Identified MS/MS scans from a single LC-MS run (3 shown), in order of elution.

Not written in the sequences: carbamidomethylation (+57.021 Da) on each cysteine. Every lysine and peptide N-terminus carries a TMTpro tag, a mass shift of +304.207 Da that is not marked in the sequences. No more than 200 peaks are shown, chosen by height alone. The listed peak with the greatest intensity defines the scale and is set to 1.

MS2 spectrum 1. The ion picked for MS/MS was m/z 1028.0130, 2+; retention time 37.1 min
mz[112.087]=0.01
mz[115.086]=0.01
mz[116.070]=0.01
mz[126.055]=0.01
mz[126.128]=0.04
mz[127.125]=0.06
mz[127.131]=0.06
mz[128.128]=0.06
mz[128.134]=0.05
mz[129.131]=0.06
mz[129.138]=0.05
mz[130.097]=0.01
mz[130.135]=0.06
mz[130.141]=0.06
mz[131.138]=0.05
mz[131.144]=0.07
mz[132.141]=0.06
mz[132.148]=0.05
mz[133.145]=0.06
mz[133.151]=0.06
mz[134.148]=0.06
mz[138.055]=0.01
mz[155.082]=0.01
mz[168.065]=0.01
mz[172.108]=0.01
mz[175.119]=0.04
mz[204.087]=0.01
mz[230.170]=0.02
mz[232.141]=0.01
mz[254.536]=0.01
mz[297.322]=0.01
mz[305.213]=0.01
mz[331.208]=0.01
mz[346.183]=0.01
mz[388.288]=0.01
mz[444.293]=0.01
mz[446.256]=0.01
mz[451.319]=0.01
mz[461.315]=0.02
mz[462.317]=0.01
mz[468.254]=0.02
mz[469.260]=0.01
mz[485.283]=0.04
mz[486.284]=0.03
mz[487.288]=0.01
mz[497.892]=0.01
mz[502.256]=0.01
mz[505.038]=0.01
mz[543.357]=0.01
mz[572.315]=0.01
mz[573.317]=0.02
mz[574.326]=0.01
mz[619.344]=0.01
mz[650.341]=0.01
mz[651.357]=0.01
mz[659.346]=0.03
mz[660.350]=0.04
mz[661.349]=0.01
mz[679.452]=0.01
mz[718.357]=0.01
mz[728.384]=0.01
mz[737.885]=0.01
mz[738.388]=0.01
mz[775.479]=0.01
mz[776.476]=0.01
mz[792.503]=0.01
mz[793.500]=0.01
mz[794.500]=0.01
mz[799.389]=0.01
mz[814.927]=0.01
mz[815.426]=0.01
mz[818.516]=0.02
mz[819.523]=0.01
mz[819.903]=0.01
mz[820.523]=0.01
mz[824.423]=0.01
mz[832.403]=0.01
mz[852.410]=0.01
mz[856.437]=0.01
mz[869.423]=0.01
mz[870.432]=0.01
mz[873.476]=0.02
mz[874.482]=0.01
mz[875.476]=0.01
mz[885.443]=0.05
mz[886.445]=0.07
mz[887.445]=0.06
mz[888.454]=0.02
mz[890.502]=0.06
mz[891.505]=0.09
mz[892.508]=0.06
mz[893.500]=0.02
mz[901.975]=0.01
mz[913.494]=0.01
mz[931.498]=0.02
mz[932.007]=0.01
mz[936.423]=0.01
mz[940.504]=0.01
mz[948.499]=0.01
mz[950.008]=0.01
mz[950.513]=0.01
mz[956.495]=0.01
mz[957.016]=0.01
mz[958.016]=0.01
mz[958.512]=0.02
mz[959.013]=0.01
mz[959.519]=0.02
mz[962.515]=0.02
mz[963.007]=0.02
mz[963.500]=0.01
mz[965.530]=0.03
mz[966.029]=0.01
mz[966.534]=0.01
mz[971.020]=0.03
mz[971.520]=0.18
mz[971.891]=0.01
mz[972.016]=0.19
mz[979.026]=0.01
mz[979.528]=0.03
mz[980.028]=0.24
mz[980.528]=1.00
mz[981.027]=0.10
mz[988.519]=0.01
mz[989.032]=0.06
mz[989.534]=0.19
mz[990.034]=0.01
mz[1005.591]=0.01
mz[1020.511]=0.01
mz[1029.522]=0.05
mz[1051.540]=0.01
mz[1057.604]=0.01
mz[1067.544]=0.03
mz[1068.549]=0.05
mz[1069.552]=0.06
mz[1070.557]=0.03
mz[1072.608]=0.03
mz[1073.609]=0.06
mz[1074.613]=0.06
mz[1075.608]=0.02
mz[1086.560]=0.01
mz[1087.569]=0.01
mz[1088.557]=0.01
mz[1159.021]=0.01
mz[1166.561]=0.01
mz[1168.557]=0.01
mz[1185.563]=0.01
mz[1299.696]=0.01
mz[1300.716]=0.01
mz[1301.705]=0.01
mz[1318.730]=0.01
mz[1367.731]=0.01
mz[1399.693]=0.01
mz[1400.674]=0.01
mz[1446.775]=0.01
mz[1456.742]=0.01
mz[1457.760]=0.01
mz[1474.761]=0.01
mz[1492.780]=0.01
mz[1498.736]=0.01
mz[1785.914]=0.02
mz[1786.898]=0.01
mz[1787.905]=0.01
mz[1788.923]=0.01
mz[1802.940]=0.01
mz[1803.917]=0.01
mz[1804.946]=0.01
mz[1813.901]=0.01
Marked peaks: [(175.119, "y1"), (232.141, "y2"), (331.208, "y3"), (485.283, "y5"), (572.315, "y6"), (659.346, "y7"), (885.443, "y9"), (461.315, "b1"), (775.479, "b4"), (890.502, "b5"), (468.254, "y5-NH3"), (1067.544, "y11-H3PO4"), (543.357, "b2-NH3"), (873.476, "b5-NH3"), (1072.608, "b7-H3PO4"), (979.026, "precursor-H3PO4²⁺"), (112.087, "R-NH3 immonium"), (305.213, "tag ion"), (126.128, "reporter ion"), (127.125, "reporter ion"), (127.131, "reporter ion"), (128.128, "reporter ion"), (128.134, "reporter ion"), (129.131, "reporter ion"), (129.138, "reporter ion"), (130.135, "reporter ion"), (130.141, "reporter ion"), (131.138, "reporter ion"), (131.144, "reporter ion"), (132.141, "reporter ion"), (132.148, "reporter ion"), (133.145, "reporter ion"), (133.151, "reporter ion"), (134.148, "reporter ion"), (462.317, "b1 isotope"), (776.476, "b4 isotope"), (874.482, "b5-NH3 isotope")]
Candidates:
- RVTNDIS[Phospho]PESSPGVGR | good

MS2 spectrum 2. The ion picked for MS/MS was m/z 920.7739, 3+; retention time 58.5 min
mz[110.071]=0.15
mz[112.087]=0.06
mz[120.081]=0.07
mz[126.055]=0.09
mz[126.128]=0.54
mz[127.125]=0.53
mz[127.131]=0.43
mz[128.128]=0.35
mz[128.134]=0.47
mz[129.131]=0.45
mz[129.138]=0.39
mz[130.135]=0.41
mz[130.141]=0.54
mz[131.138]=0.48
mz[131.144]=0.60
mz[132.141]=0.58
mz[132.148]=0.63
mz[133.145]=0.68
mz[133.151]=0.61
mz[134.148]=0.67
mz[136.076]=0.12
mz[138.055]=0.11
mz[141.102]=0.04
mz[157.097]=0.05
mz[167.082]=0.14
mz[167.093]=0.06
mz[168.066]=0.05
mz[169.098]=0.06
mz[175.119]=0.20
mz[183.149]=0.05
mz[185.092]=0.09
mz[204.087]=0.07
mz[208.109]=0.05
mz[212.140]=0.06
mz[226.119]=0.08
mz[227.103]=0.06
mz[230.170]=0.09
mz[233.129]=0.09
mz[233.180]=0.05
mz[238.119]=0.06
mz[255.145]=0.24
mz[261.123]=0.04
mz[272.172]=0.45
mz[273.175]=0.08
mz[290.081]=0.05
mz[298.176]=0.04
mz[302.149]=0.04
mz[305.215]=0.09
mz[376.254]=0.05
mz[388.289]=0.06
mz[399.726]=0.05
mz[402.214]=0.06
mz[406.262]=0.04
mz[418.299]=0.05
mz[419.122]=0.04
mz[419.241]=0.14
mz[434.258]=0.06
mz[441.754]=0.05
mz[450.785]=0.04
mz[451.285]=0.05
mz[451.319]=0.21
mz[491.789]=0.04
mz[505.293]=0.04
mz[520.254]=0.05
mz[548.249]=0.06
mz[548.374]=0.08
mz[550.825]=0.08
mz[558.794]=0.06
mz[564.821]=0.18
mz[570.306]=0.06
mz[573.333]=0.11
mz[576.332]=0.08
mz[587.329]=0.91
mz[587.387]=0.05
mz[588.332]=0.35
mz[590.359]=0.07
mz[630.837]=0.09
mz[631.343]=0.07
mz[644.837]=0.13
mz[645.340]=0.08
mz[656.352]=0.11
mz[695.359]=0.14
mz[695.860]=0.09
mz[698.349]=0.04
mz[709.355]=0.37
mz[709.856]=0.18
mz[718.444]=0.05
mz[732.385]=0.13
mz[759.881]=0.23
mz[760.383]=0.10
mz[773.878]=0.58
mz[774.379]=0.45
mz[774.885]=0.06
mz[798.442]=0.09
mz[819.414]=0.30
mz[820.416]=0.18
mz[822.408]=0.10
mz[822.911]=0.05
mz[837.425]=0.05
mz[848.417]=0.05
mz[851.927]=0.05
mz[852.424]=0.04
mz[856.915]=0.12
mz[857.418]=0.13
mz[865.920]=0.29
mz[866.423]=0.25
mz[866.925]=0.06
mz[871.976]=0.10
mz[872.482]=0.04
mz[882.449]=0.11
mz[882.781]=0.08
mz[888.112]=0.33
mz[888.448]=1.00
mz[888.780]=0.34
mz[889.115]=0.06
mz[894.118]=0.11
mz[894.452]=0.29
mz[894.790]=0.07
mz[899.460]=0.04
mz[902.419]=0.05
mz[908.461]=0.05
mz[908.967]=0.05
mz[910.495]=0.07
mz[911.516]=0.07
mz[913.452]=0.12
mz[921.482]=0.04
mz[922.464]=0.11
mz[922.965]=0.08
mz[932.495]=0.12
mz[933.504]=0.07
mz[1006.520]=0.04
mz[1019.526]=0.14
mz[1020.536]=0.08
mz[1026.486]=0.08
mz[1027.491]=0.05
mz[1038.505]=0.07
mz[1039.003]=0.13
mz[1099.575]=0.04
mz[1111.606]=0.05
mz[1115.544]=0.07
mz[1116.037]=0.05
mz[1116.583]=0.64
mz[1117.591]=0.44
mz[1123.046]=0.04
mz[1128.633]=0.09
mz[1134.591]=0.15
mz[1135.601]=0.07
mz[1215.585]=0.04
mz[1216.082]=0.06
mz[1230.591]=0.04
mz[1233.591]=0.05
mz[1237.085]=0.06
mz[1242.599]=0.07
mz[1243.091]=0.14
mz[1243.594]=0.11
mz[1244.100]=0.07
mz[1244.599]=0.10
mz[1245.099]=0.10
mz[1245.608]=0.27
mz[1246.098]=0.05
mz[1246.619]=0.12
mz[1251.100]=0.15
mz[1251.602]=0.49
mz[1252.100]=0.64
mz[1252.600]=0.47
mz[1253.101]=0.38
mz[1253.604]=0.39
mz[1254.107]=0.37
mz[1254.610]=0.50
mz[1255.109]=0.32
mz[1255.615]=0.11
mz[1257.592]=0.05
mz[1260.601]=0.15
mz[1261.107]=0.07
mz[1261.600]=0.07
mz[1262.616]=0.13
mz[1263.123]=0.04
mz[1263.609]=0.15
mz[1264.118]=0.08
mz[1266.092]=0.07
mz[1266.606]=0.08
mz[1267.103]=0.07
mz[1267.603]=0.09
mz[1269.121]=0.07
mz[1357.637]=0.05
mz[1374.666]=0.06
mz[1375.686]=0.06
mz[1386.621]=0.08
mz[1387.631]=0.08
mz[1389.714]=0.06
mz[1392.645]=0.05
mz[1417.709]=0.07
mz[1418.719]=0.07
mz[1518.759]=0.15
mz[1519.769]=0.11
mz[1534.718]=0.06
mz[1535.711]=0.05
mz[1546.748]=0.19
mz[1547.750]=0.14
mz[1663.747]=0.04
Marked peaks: [(175.119, "y1"), (272.172, "y2"), (419.241, "y3"), (587.329, "y5"), (434.258, "b1"), (590.359, "b2"), (1128.633, "b7"), (564.821, "b7²⁺"), (644.837, "b8²⁺"), (1417.709, "b9"), (709.355, "b9²⁺"), (1546.748, "b10"), (773.878, "b10²⁺"), (822.408, "b11²⁺"), (865.920, "b12²⁺"), (922.464, "b13²⁺"), (255.145, "y2-NH3"), (402.214, "y3-NH3"), (570.306, "y5-NH3"), (656.352, "y6-H3PO4"), (819.414, "y7-H3PO4"), (932.495, "y8-H3PO4"), (1019.526, "y9-H3PO4"), (1116.583, "y10-H3PO4"), (558.794, "y10-H3PO4²⁺"), (1374.666, "y12-H3PO4"), (1663.747, "y14-H3PO4"), (573.333, "b2-NH3"), (798.442, "b4-NH3"), (399.726, "b4-NH3²⁺"), (491.789, "b6-NH3²⁺"), (1111.606, "b7-NH3"), (856.915, "b12-H2O²⁺"), (913.452, "b13-H2O²⁺"), (1038.505, "b15-H3PO4²⁺"), (406.262, "a1"), (1389.714, "a9"), (1518.759, "a10"), (888.112, "precursor-H3PO4³⁺"), (141.102, "int(PA-CO)"), (157.097, "int(PS-CO)"), (167.082, "int(PS-H2O)"), (169.098, "int(PA)"), (185.092, "int(PS)"), (226.119, "int(PQ)"), (227.103, "int(EP)"), (290.081, "int(EC)"), (298.176, "int(PSI)"), (419.122, "int(ECE)"), (112.087, "R-NH3 immonium"), (120.081, "F immonium"), (136.076, "Y immonium"), (305.215, "tag ion"), (126.128, "reporter ion"), (127.125, "reporter ion"), (127.131, "reporter ion"), (128.128, "reporter ion"), (128.134, "reporter ion"), (129.131, "reporter ion"), (129.138, "reporter ion"), (130.135, "reporter ion"), (130.141, "reporter ion"), (131.138, "reporter ion"), (131.144, "reporter ion"), (132.141, "reporter ion"), (132.148, "reporter ion"), (133.145, "reporter ion"), (133.151, "reporter ion"), (134.148, "reporter ion"), (273.175, "y2 isotope"), (588.332, "y5 isotope"), (645.340, "b8²⁺ isotope"), (709.856, "b9²⁺ isotope"), (774.379, "b10²⁺ isotope"), (774.885, "b10²⁺ 2nd isotope"), (820.416, "y7-H3PO4 isotope"), (822.911, "b11²⁺ isotope"), (857.418, "b12-H2O²⁺ isotope"), (866.423, "b12²⁺ isotope"), (866.925, "b12²⁺ 2nd isotope"), (888.448, "precursor-H3PO4³⁺ isotope"), (888.780, "precursor-H3PO4³⁺ 2nd isotope"), (889.115, "precursor-H3PO4³⁺ 3rd isotope"), (922.965, "b13²⁺ isotope"), (933.504, "y8-H3PO4 isotope"), (1020.536, "y9-H3PO4 isotope"), (1039.003, "b15-H3PO4²⁺ isotope"), (1117.591, "y10-H3PO4 isotope"), (1418.719, "b9 isotope"), (1519.769, "a10 isotope"), (1547.750, "b10 isotope")]
Candidates:
- ERPQLAECEEPSIYS[Phospho]PAFPR | firm

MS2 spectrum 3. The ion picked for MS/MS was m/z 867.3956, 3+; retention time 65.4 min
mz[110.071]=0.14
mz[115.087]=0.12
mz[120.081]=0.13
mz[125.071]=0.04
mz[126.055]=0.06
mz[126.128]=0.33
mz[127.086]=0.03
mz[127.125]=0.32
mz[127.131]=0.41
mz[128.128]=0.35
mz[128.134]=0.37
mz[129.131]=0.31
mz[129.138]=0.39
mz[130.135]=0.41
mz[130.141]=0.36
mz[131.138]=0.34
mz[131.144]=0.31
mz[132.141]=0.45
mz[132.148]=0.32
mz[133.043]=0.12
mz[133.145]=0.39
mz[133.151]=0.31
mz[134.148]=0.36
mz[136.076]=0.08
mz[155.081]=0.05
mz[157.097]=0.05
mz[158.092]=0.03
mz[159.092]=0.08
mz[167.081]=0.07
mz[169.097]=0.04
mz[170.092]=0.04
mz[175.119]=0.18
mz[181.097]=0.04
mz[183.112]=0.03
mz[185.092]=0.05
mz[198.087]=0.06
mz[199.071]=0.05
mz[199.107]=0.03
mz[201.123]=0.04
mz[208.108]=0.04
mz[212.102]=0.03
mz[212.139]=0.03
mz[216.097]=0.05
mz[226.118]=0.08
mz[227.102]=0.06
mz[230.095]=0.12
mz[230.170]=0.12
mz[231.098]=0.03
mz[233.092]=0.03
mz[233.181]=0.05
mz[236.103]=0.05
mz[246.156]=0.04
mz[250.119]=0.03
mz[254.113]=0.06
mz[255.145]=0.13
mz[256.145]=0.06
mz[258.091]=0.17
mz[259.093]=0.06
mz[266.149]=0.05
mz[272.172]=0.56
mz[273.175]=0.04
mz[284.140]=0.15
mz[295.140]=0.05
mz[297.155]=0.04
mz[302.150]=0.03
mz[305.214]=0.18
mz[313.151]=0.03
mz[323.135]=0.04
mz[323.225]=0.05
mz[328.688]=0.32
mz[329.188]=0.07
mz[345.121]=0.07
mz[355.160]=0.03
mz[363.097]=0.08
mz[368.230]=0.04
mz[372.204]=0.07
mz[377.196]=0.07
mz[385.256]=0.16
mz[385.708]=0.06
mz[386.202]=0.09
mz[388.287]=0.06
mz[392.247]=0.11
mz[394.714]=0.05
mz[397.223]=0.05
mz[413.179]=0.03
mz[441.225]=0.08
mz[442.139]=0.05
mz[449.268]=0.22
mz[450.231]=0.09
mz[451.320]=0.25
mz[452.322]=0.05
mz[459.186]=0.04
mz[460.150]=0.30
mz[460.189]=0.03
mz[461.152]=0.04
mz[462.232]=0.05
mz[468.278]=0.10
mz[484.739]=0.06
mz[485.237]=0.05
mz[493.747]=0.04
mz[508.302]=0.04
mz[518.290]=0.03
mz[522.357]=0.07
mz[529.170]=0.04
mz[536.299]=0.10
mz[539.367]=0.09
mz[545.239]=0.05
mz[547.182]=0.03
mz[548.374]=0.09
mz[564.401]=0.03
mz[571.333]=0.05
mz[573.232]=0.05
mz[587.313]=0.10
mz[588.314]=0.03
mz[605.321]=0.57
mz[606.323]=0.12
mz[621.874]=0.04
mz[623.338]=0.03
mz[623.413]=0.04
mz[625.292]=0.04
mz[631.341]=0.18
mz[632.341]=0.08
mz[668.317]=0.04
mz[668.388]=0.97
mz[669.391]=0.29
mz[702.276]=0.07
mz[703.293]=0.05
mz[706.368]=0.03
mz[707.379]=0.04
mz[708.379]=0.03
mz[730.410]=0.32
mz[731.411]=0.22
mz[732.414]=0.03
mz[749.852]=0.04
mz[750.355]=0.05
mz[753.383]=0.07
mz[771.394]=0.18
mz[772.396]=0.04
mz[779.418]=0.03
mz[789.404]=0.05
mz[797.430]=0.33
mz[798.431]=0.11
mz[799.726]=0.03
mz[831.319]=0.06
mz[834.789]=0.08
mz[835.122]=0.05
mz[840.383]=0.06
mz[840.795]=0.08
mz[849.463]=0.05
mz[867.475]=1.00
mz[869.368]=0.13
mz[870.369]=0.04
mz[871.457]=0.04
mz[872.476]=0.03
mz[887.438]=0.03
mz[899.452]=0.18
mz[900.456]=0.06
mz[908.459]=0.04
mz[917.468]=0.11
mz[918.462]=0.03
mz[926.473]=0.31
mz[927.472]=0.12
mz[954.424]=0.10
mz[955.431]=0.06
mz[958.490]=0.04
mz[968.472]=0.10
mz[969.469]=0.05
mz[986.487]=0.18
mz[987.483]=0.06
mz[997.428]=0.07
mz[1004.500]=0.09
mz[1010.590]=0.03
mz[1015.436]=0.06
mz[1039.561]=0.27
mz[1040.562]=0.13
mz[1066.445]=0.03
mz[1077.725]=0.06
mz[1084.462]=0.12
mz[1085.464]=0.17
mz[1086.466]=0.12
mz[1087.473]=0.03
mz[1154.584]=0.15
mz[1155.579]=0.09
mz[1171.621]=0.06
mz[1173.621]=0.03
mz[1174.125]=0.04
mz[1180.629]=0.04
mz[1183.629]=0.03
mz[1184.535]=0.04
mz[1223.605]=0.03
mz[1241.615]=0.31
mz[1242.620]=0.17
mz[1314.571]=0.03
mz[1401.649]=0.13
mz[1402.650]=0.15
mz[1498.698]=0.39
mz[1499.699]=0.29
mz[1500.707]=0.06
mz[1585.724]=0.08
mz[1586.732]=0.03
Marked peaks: [(175.119, "y1"), (272.172, "y2"), (385.256, "y3"), (571.333, "y4"), (668.388, "y5"), (797.430, "y6"), (926.473, "y7"), (1039.561, "y8"), (1154.584, "y9"), (1241.615, "y10"), (1401.649, "y11"), (1498.698, "y12"), (749.852, "y12²⁺"), (1585.724, "y13"), (392.247, "b1"), (449.268, "b2"), (536.299, "b3"), (703.293, "b4"), (1015.436, "b7"), (158.092, "y1-NH3"), (255.145, "y2-NH3"), (368.230, "y3-NH3"), (779.418, "y6-H2O"), (908.459, "y7-H2O"), (1223.605, "y10-H2O"), (518.290, "b3-H2O"), (605.321, "b4-H3PO4"), (789.404, "b6-H3PO4"), (869.368, "b6-H2O"), (917.468, "b7-H3PO4"), (997.428, "b7-H2O"), (1004.500, "b8-H3PO4"), (1084.462, "b8-H2O"), (508.302, "a3"), (157.097, "int(PS-CO)"), (167.081, "int(PS-H2O)"), (185.092, "int(PS)"), (198.087, "int(SQ-H2O)"), (199.107, "int(EP-CO)"), (216.097, "int(SQ)"), (227.102, "int(EP)"), (230.095, "int(PC-CO)"), (231.098, "int(EE-CO)"), (256.145, "int(PW-CO)"), (258.091, "int(PC)"), (259.093, "int(EE)"), (284.140, "int(PW)"), (295.140, "int(PSQ-H2O)"), (313.151, "int(PSQ)"), (345.121, "int(SPC)"), (363.097, "int(CSD)"), (397.223, "int(PWL)"), (413.179, "int(EPW)"), (460.150, "int(PCSD)"), (573.232, "int(PCSDL)"), (702.276, "int(PCSDLE)"), (133.043, "C(cam) immonium"), (159.092, "W immonium"), (305.214, "tag ion"), (126.128, "reporter ion"), (127.125, "reporter ion"), (127.131, "reporter ion"), (128.128, "reporter ion"), (128.134, "reporter ion"), (129.131, "reporter ion"), (129.138, "reporter ion"), (130.135, "reporter ion"), (130.141, "reporter ion"), (131.138, "reporter ion"), (131.144, "reporter ion"), (132.141, "reporter ion"), (132.148, "reporter ion"), (133.145, "reporter ion"), (133.151, "reporter ion"), (134.148, "reporter ion"), (273.175, "y2 isotope"), (461.152, "int(PCSD) isotope"), (606.323, "b4-H3PO4 isotope"), (669.391, "y5 isotope"), (750.355, "y12²⁺ isotope"), (798.431, "y6 isotope"), (870.369, "b6-H2O isotope"), (927.472, "y7 isotope"), (1040.562, "y8 isotope"), (1155.579, "y9 isotope"), (1242.620, "y10 isotope"), (1402.650, "y11 isotope"), (1499.699, "y12 isotope"), (1500.707, "y12 2nd isotope"), (1586.732, "y13 isotope")]
Candidates:
- SGSS[Phospho]PSQSPCSDLEEPWLPR | firm

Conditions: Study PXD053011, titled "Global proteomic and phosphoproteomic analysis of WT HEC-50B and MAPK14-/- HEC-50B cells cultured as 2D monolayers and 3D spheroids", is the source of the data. The sample was prepared from Homo sapiens. Experimental condition: strain: HEC-50B; material: cells; time: 12 days culture; extract: phosphopeptides (Fe-NTA enrichment); mixed conditions: wild type and MAPK14 knockout, 2D monolayer and 3D spheroid; fraction: 1. Proteins were cut into peptides with trypsin. Recorded with HCD fragmentation (instrument: Orbitrap Exploris 480).